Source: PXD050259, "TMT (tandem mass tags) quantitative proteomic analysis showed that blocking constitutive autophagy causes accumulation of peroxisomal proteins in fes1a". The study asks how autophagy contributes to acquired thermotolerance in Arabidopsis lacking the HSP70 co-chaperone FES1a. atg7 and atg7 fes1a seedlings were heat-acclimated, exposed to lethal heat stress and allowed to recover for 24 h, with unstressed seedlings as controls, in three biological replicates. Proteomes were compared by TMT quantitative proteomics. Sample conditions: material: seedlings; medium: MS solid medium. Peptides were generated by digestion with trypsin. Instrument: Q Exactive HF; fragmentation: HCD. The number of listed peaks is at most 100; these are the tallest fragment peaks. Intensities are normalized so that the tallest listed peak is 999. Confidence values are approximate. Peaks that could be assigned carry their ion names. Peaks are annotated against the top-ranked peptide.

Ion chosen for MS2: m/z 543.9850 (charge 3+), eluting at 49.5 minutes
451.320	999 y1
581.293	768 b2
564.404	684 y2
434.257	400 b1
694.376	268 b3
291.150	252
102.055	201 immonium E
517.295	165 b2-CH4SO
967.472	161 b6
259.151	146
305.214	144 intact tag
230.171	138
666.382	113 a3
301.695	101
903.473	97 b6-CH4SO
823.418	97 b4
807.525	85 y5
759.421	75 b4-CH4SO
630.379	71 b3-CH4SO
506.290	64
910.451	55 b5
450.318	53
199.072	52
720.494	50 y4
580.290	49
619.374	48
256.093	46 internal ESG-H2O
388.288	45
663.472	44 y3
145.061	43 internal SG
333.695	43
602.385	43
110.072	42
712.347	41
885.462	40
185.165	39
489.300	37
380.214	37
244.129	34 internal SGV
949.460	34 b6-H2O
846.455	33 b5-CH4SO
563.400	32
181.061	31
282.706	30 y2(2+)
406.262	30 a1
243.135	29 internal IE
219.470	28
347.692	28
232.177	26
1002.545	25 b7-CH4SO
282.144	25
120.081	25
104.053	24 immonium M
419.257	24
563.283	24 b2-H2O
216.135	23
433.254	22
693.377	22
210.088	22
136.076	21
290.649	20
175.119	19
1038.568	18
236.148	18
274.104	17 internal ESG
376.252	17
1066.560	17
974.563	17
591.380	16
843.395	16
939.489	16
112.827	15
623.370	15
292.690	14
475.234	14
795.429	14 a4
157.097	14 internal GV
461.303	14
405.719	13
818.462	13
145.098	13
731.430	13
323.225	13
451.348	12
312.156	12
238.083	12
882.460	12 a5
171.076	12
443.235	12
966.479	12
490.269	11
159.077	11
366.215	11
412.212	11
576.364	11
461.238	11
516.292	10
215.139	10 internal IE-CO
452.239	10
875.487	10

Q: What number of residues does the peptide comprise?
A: A total of 9 residues.

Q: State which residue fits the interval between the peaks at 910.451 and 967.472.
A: The interval measures 57.021 and matches glycine (G), residue mass 57.021.

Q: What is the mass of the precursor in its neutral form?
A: Taking the proton mass 1.00728 off the m/z and then multiplying by 3 gives 1628.933 Da.

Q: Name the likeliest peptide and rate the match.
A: (tmtpro)-EM(ox)IESGVIK(tmtpro)
Certainty: confident, 99%

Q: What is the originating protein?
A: ATP synthase subunit beta-1, mitochondrial (At5g08670, P83483), residues 274 to 282; it is shared, with other genes numbering 4.

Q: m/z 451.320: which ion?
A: m/z 451.320 = y1; the last residue (K), charge 1+.

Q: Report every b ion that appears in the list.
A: b1, b2, b3, b4, b5 and b6.

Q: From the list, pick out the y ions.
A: y1, y2, y3, y4 and y5.